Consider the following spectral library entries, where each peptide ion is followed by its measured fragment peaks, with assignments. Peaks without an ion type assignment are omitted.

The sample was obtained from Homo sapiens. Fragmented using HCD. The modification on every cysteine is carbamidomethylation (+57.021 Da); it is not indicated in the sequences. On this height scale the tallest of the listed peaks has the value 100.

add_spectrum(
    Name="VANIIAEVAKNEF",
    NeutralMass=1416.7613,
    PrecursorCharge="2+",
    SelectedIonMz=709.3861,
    peakList=[(285.154,100,"b3+"),(907.447,55,"y8+"),(1020.531,52,"y9+"),(398.237,42,"b4+"),(370.243,41,"a4+"),(200.138,39,"int AK"),(171.112,27,"b2+"),(537.265,25,"y4+"),(608.301,24,"y5+"),(836.407,18,"y7+"),(707.369,15,"y6+"),(228.133,14,"int NI"),(299.170,14,"int ANI"),(143.117,14,"a2+"),(371.190,13,"int AEVA"),(1003.499,11,"y9-NH3+"),(120.080,9,"immonium F"),(300.153,9,"int AEV"),(244.091,9,"int NE"),(1133.620,8,"y10+"),(199.178,8,"int II-CO"),(166.085,7,"y1+"),(1247.662,7,"y11+"),(227.174,6,"int II"),(341.214,6,"int NII"),(412.255,6,"int ANII"),(494.294,6,"b5-NH3+"),(1252.691,6,"b12+"),(1318.692,6,"y12+"),(511.324,6,"b5+"),(277.116,6,"y2-H2O+"),(443.225,5,"int AKNE"),(186.086,4,"int AN"),(711.406,4,"b7+"),(818.400,4,"y7-H2O+"),(409.168,4,"y3+"),(299.207,3,"int VAK"),(102.055,3,"immonium E")]
)
Confidence: 99%

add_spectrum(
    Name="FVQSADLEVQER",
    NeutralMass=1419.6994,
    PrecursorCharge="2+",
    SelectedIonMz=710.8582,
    peakList=[(120.081,100,"immonium F"),(219.149,90,"a2+"),(1046.510,69,"y9+"),(101.071,65,"immonium Q"),(175.119,50,"y1+"),(888.440,43,"y7+"),(773.414,42,"y6+"),(531.288,37,"y4+"),(959.477,37,"y8+"),(660.329,34,"y5+"),(578.782,33,"y10-H2O++"),(200.139,32,"int VQ-CO"),(1174.570,28,"y10+"),(247.144,28,"b2+"),(1157.544,26,"y10-NH3+"),(228.134,22,"int VQ"),(432.220,19,"y3+"),(375.199,17,"b3+"),(198.087,13,"int QS-H2O"),(216.098,12,"int QS"),(1156.547,9,"y10-H2O+"),(304.161,9,"y2+"),(258.108,9,"int QE"),(188.102,8,"int QS-CO"),(229.116,8,"int DL"),(158.092,6,"y1-NH3+"),(201.123,6,"int DL-CO")]
)
Confidence: 99%